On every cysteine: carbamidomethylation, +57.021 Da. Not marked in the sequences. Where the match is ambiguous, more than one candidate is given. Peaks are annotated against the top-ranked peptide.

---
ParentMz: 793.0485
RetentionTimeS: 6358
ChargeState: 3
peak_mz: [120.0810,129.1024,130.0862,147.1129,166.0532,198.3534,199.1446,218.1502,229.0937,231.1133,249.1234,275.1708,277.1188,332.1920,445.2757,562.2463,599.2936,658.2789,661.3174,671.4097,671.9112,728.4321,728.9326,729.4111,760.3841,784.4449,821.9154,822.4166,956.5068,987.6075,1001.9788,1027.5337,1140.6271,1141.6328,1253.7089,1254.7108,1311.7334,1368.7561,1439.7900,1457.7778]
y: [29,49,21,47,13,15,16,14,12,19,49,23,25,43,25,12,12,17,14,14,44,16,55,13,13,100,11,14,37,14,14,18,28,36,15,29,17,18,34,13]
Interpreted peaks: y1 +K = 147.11 | y5 = 562.25 | y6 +V = 661.32 | y7 +V = 760.38 | y9 +PV = 956.51 | y14^2+ = 821.92 | b2 +EF = 277.12 | y1-18 = 129.10 | y1-17 = 130.09 | a2 = 249.12 | imm. F = 120.08 | y14^2+ iso1 = 822.42
First choice: EFVNNMWAWDKPVVVNGEDK (prob. 90%)
Mods: none
Molecular formula: C108H157N27O32S
Theoretical neutral mass: 2376.1209 Da
Error: +1.2 ppm
Share of listed intensity explained: 32%
Cleavages seen: 7 of 19
Measured neutral mass: 2376.124 Da

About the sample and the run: The peptides result from digestion with trypsin. Precursor fragmentation: HCD.